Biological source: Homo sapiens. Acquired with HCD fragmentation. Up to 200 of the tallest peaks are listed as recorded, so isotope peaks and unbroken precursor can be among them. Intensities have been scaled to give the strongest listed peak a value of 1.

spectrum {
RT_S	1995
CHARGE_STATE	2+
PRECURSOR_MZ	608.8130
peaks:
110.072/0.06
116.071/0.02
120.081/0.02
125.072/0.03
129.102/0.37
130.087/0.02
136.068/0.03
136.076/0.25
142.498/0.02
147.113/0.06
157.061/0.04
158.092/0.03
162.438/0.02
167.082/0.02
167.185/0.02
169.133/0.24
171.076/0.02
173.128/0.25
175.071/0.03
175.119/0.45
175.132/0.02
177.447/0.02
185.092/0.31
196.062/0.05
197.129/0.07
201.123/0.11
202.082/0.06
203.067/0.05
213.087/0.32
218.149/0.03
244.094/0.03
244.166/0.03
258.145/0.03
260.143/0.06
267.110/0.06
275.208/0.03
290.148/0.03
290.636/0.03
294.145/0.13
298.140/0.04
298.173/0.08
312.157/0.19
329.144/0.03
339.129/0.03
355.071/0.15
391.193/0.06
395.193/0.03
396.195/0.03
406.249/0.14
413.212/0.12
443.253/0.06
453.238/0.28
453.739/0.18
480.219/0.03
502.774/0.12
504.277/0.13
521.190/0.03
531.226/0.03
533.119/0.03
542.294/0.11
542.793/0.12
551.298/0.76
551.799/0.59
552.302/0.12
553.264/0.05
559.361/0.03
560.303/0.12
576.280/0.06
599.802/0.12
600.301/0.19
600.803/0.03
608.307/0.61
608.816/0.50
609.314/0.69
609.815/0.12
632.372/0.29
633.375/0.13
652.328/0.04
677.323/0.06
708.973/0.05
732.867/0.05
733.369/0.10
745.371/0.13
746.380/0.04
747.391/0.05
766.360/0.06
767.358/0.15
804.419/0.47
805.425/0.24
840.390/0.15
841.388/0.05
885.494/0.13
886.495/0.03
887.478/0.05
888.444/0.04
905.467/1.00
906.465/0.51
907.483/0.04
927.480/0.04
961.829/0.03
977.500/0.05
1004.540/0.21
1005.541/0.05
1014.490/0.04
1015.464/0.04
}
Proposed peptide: DPVTGDKLTDR (firm)
Chemical formula: C50H85N15O20; Calculated monoisotopic mass: 1215.6095 Da; Organism: Homo sapiens; Precursor neutral mass: 1215.611 Da
What each peak is: 158.09 -> y1-17; 169.13 -> internal PV-28; 173.13 -> internal VT-28; 175.12 -> y1; 185.09 -> a2; 197.13 -> internal PV; 201.12 -> internal VT; 213.09 -> b2; 258.15 -> internal VTG; 290.15 -> y2; 294.15 -> b3-18; 298.17 -> internal PVT; 312.16 -> b3; 391.19 -> y3; 395.19 -> b4-18; 453.24 -> y8(2+); 453.74 -> y8(2+) isotope; 502.77 -> y9(2+); 504.28 -> y4; 542.29 -> y10-18(2+); 542.79 -> y10-18(2+) isotope; 551.30 -> y10(2+); 551.80 -> y10(2+) isotope; 552.30 -> y10(2+) 2nd isotope; 599.80 -> parent-18(2+); 600.30 -> parent-17(2+); 600.80 -> parent-17(2+) isotope; 608.82 -> parent(2+); 609.31 -> parent(2+) isotope; 609.82 -> parent(2+) 2nd isotope; 632.37 -> y5; 633.38 -> y5 isotope; 747.39 -> y6; 804.42 -> y7; 805.43 -> y7 isotope; 888.44 -> y8-17; 905.47 -> y8; 906.47 -> y8 isotope; 927.48 -> b9; 1004.54 -> y9; 1005.54 -> y9 isotope